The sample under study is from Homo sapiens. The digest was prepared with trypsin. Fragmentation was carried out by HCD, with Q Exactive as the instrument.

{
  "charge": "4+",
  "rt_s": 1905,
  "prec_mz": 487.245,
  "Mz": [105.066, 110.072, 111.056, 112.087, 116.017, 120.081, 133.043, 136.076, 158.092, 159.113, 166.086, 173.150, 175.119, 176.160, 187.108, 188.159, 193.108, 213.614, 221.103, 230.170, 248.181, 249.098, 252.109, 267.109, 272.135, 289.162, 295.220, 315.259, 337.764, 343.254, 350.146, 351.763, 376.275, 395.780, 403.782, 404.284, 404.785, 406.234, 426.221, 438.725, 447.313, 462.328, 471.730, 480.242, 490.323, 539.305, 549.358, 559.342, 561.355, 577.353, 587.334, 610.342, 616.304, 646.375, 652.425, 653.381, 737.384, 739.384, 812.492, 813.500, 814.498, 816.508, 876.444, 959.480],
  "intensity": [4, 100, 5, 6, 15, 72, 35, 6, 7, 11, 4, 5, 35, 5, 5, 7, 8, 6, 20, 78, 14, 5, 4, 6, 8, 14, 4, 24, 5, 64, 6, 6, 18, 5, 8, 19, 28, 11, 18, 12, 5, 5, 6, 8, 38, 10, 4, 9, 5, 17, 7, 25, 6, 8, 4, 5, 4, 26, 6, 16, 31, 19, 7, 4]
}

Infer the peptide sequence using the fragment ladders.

Precursor m/z 487.245, charge 4+, neutral mass 1944.951 Da.

In the y series, reading runs from the C-terminus and begins at water plus a proton (19.018):
y1 175.119: +156.101 = R
y2 289.162: +114.043 = N
y3 426.221: +137.059 = H
y4 539.305: +113.084 = L/I
y5 610.342: +71.037 = A
y6 739.384: +129.042 = E
y7 876.444: +137.060 = H
End of the y ladder to MH+: 1069.51 = an unassigned stretch

b ladder (N-terminus first), start = proton (1.007):
b1 343.254: +342.247 = L/I with the terminal +229.16
b2 490.323: +147.069 = F
b3 577.353: +87.030 = S
b4 737.384: +160.031 = C(+57.02)

Given the precursor mass, the b ion at 737.384 and the y ion at 876.444 break bonds that are 333.14 apart: a gap, perhaps F + W

Putting the steps together: [TMT6plex]-LFSC[Carbamidomethyl][gap 333.14]HEALHNR. This is not a full sequence. L is written for L/I.

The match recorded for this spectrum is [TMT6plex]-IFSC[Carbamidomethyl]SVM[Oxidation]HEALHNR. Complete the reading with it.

333.14 = SVM[Oxidation] (calculated 333.136)
Total: 1944.950 Da calculated, 1944.951 Da from the precursor.

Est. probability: 0.99
Marked peaks:
175.119 → y1
289.162 → y2
426.221 → y3
213.614 → y3++
539.305 → y4
610.342 → y5
739.384 → y6
876.444 → y7
438.725 → y7++
343.254 → b1
490.323 → b2
577.353 → b3
737.384 → b4
158.092 → y1-NH3
272.135 → y2-NH3
959.480 → y8-CH4SO
559.342 → b3-H2O
315.259 → a1
462.328 → a2
549.358 → a3
159.113 → int. SV-CO
187.108 → int. SV
249.098 → int. HE-H2O
252.109 → int. HN
267.109 → int. HE
110.072 → immonium H
112.087 → immonium R-NH3
120.081 → immonium F
133.043 → immonium C(cam)
230.170 → intact tag